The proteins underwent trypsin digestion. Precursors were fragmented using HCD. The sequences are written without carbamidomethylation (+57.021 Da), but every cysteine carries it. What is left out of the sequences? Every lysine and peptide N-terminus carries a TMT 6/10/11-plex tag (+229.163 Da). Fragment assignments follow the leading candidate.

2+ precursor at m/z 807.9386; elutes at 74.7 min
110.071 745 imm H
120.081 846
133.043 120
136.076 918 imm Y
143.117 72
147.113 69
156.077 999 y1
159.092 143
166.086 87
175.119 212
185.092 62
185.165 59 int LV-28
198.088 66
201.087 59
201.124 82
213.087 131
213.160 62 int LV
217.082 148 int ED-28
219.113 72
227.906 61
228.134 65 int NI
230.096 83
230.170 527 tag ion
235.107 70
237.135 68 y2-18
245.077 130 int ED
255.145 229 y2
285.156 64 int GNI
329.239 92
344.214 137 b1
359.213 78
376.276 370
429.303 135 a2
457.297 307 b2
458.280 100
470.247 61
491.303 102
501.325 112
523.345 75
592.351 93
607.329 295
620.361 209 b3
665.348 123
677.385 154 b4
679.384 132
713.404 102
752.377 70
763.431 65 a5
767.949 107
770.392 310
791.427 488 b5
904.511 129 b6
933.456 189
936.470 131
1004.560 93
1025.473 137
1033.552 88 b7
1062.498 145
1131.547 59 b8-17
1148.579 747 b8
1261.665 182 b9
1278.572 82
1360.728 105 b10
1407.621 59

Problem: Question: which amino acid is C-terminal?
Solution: Histidine, H.

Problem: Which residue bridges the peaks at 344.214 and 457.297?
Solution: It works out to 113.083, which fits leucine or isoleucine (L/I) (residue mass 113.084).

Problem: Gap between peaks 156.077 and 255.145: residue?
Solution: Delta = 99.068; match: valine (V) (residue mass 99.068).

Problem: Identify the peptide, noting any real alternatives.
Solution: NIYGNIEDLVVH
Match confidence: 0.99